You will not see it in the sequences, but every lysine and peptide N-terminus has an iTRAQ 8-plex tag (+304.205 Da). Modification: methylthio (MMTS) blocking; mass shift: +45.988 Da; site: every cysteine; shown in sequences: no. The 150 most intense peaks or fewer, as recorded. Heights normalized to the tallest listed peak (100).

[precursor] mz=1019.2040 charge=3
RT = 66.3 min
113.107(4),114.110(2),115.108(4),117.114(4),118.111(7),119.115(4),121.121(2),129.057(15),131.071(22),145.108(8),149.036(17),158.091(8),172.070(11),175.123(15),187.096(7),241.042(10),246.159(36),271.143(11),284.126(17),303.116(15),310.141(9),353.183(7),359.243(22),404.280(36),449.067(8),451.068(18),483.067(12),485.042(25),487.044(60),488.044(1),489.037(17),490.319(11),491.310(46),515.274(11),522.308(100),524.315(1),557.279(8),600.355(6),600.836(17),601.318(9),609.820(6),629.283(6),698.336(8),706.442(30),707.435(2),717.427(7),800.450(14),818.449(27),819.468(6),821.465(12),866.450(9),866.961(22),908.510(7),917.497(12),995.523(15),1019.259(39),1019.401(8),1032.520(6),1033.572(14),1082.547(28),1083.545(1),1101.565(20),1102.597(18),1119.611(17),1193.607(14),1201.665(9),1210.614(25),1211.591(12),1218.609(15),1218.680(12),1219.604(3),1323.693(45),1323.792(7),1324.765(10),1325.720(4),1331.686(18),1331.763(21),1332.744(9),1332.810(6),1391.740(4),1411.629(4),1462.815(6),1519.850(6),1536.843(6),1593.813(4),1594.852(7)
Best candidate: VSPETVDSVIMGNVLQSSSDAIYLAR - strong
Mods: only the fixed ones; Chemical formula: C125[13C]7H219N34[15N]O45S; Precursor mass error: +1.7 ppm; Intensity explained: 44%; Observed mass: 3054.590 Da; Order not shown by the fragments: P3-T5, V6-V9, G12-V14, D20-I22, A25-R26
Fragment annotation: tag reporter at 113.107, tag reporter at 114.110, tag reporter at 115.108, tag reporter at 117.114, tag reporter at 118.111, tag reporter at 119.115, tag reporter at 121.121, y1-NH3 at 158.091, y2 at 246.159, int. GNV at 271.143, int. MGN at 303.116, y3 at 359.243, b1 at 404.280, b2 at 491.310, y4 at 522.308, int. PETVDS at 629.283, b5-H2O at 800.450, b5 at 818.449, y7 at 821.465, y9 at 995.523, y10 at 1082.547, y10 iso1 at 1083.545, b8-H2O at 1101.565, y11-NH3 at 1193.607, y11 at 1210.614, b9 at 1218.680, y12 at 1323.693, b10 at 1331.763, y15 at 1593.813

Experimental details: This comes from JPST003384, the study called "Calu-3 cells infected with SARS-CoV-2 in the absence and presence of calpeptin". Biological source: Homo sapiens. Enzyme: trypsin. Instrument = TripleTOF 5600.